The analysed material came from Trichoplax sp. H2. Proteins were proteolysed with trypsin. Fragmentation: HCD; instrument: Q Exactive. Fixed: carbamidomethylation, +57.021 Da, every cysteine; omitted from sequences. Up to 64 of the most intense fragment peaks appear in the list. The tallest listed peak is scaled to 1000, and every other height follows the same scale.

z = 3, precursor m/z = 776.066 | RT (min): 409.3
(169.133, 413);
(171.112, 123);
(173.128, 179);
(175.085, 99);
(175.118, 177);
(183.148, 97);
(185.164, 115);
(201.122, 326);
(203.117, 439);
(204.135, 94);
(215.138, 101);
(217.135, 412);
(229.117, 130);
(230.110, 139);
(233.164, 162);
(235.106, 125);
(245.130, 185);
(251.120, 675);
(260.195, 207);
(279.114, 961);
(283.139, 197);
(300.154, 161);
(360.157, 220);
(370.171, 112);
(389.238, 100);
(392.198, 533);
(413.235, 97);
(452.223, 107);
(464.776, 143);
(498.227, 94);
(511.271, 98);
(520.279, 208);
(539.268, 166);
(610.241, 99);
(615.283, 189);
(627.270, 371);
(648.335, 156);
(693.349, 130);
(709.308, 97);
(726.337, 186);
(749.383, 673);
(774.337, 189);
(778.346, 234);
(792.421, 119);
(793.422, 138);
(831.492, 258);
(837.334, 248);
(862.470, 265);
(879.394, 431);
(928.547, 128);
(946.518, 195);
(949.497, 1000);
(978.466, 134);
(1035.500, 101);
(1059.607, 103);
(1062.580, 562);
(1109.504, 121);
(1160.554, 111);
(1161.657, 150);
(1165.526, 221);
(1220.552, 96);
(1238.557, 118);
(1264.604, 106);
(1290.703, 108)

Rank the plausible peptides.
FMIFPANSQEVISITQMEIK
Match confidence: very strong, 99%
Competing matches: none found

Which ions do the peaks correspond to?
{"y8+": 949.497, "b2+": 279.114, "a2+": 251.120, "y6+": 749.383, "y9+": 1062.580, "b3+": 392.198, "int(MI-CO)": 217.135, "int(PANSQE)": 627.270, "int(IS)": 201.122, "y7+": 862.470, "b10+": 1165.526, "y4+": 520.279, "y2+": 260.195, "int(PAN)": 283.139, "int(MI)": 245.130, "int(IS-CO)": 173.128, "b4+": 539.268, "y5+": 648.335, "y10+": 1161.657, "int(TQ)": 230.110, "int(EV)": 229.117, "int(PANS)": 370.171, "y11+": 1290.703, "b11+": 1264.604, "int(IT)": 215.138, "y3+": 389.238, "a4+": 511.271, "int(PANSQ)": 498.227}

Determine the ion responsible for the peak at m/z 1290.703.
The ion observed at m/z 1290.703 is y11+. It represents the last 11 residues (EVISITQMEIK), charge 1+.